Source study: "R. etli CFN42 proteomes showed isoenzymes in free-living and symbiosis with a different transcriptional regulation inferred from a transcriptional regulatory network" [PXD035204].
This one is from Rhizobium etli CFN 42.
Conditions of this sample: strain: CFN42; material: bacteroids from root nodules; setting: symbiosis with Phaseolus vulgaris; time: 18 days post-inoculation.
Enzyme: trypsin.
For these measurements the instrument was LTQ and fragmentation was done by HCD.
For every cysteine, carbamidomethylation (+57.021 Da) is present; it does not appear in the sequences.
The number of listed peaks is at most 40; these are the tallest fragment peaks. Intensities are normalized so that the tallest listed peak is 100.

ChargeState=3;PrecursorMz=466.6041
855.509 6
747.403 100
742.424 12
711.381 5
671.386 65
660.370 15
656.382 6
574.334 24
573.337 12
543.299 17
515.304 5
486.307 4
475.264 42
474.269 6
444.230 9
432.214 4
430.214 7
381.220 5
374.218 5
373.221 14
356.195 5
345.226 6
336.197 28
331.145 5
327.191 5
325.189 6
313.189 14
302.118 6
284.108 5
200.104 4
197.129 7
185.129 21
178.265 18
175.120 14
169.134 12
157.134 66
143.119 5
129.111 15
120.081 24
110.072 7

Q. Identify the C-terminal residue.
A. Arginine (R).

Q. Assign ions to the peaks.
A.
* 175.120 = y1 +R
* 374.218 = y3 +QA
* 475.264 = y4 +T
* 574.334 = y5 +V
* 671.386 = y6 +P
* 336.197 = y6 2+
* 742.424 = y7 +A
* 855.509 = y8 +I
* 185.129 = b2 +IA
* 313.189 = b3 +Q
* 444.230 = b4 +M
* 543.299 = b5 +V
* 656.382 = b6 +I
* 327.191 = y6-H2O 2+
* 157.134 = a2
* 515.304 = a5
* 169.134 = PV-CO internal
* 197.129 = PV internal
* 200.104 = AQ internal
* 331.145 = AQM internal
* 430.214 = AQMV internal

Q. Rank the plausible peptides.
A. IAQMVIAPVTQAR
Chance of being right: 99%
Could also be: none in contention

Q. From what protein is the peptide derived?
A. Deoxyuridine 5'-triphosphate nucleotidohydrolase (dut, Q2KDD4), residues 122 to 134.

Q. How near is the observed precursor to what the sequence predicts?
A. The error is +3.2 ppm, given a calculated m/z of 466.6026.

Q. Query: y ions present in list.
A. y1, y3, y4, y5, y6, y7 and y8.